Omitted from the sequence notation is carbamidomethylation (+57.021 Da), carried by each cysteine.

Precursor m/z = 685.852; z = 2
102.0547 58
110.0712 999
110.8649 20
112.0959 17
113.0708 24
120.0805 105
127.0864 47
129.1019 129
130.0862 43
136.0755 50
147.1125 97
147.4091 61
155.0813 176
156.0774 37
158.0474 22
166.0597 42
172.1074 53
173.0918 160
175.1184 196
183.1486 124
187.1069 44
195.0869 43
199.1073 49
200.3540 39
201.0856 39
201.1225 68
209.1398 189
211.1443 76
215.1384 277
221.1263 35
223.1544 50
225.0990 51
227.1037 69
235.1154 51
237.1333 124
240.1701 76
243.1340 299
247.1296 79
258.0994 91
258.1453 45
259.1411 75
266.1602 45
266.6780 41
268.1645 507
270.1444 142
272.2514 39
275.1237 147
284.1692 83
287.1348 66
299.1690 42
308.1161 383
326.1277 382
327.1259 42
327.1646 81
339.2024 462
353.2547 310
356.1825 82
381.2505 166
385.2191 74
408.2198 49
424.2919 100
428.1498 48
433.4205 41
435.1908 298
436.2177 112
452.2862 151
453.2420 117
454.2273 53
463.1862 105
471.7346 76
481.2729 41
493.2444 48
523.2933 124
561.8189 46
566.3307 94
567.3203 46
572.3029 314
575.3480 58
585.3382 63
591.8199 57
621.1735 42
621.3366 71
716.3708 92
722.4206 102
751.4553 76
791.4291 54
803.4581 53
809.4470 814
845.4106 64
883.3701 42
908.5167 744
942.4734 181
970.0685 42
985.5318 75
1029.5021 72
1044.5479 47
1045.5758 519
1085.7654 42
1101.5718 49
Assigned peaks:
110.0712 Imm-H
120.0805 Imm-F
175.1184 y1
259.1411 y2-NH3
308.1161 b3-H2O
326.1277 b3
435.1908 a4
463.1862 b4
523.2933 y9(2+)
575.3480 y5
591.8199 y10(2+)
722.4206 y6
809.4470 y7
908.5167 y8
1045.5758 y9
Shortlist:
1) GMHHVSFSLVTR | confident
PTMs: none
Theoretical neutral mass: 1369.6925 Da
Backbone bonds with an ion: 7 of 11
Precursor neutral mass: 1369.689 Da
Stretches of unproven order: G1-M2, S8-T11

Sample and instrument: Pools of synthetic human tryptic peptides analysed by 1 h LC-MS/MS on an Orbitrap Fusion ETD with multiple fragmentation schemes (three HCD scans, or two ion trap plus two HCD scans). The sample: run type: standard. Note that fragmentation was by HCD. No biological sample was used; the peptides were synthesised.